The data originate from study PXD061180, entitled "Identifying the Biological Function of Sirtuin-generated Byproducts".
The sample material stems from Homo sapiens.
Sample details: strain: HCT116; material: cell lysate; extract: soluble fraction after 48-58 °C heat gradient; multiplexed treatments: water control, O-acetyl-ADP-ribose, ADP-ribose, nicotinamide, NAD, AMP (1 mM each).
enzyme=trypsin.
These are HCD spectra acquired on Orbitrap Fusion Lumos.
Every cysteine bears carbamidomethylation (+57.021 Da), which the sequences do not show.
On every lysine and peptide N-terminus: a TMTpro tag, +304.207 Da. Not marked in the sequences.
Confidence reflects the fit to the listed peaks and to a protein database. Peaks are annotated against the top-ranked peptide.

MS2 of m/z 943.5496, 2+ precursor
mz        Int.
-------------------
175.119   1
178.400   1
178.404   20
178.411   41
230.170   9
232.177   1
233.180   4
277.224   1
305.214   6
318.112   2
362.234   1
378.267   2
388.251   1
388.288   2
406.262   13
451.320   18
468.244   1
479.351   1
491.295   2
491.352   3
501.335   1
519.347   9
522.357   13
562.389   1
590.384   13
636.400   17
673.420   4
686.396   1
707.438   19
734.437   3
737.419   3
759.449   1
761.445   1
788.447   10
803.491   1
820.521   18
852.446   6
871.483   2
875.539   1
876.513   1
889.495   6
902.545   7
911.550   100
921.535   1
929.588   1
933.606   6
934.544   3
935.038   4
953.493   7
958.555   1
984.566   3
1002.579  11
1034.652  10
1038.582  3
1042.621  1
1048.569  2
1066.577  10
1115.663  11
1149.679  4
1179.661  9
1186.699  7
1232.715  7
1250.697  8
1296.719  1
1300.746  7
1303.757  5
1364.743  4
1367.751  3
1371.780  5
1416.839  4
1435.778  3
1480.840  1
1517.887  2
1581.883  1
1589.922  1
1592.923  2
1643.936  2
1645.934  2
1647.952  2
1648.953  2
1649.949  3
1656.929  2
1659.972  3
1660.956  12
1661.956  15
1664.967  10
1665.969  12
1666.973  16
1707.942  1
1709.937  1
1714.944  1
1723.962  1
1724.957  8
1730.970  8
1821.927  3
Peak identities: 305.21 is intact tag, 378.27 is a1, 406.26 is b1, 451.32 is y1, 491.35 is a2, 501.34 is b2-H2O, 519.35 is b2, 522.36 is y2, 562.39 is a3, 590.38 is b3, 636.40 is y3, 673.42 is b4-CH4SO, 707.44 is y4, 737.42 is b4, 788.45 is b5-CH4SO, 803.49 is y5-NH3, 820.52 is y5, 852.45 is b5, 889.50 is b6-CH4SO, 911.55 is precursor-CH4SO++, 933.61 is y6, 934.54 is precursor-H2O++, 935.04 is precursor-NH3++, 953.49 is b6, 1002.58 is b7-CH4SO, 1034.65 is y7, 1038.58 is a7, 1048.57 is b7-H2O, 1066.58 is b7, 1115.66 is b8-CH4SO, 1149.68 is y8, 1179.66 is b8, 1186.70 is b9-CH4SO, 1232.72 is y9-CH4SO, 1250.70 is b9, 1296.72 is y9, 1300.75 is b10-CH4SO, 1303.76 is y10-CH4SO, 1364.74 is b10, 1367.75 is y10, 1371.78 is b11-CH4SO, 1416.84 is y11-CH4SO, 1435.78 is b11, 1480.84 is y11
ID: TLAM[Oxidation]DTILANAK (99%)
Modifications: oxidation on M4
Molecular formula: C70[13C]14H146N16[15N]4O25S
Share of listed intensity explained: 64%
Cleavages seen: 11 of 11
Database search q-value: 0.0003
Protein's organism: Homo sapiens